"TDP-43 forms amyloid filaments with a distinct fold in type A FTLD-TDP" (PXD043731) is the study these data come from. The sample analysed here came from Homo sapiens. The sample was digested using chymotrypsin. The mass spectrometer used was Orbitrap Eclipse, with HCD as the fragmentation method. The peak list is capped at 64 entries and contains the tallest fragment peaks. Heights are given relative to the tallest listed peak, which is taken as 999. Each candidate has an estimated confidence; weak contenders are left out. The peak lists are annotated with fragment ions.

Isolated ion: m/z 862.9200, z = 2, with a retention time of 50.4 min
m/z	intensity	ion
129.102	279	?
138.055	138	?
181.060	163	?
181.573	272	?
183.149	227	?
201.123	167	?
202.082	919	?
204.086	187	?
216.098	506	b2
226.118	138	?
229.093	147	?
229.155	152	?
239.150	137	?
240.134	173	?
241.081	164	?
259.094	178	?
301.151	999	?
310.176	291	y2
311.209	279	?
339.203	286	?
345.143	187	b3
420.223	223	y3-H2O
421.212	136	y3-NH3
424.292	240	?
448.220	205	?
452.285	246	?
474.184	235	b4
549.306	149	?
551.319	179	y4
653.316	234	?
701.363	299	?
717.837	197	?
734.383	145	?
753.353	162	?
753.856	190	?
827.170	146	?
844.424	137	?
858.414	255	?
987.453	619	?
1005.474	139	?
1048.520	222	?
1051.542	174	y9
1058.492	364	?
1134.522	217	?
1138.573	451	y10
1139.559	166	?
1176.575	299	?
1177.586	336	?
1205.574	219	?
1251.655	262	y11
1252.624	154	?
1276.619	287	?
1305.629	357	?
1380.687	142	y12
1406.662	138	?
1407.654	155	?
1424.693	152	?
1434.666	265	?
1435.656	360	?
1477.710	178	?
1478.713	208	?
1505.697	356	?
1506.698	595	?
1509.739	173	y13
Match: SQEELSGNSELIQKY
Confidence in the match: 99%
Calculated monoisotopic mass: 1723.8265 Da; Mass error: -0.6 ppm; Matched intensity: 18%; Bonds covered: 7 of 14; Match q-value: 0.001; Protein match: Protein NDRG2 (NDRG2, Q9UN36); Protein positions: 203-217; Measured neutral mass: 1723.825 Da; Order not shown by the fragments: S1-Q2, G7-L11, I12-Q13, K14-Y15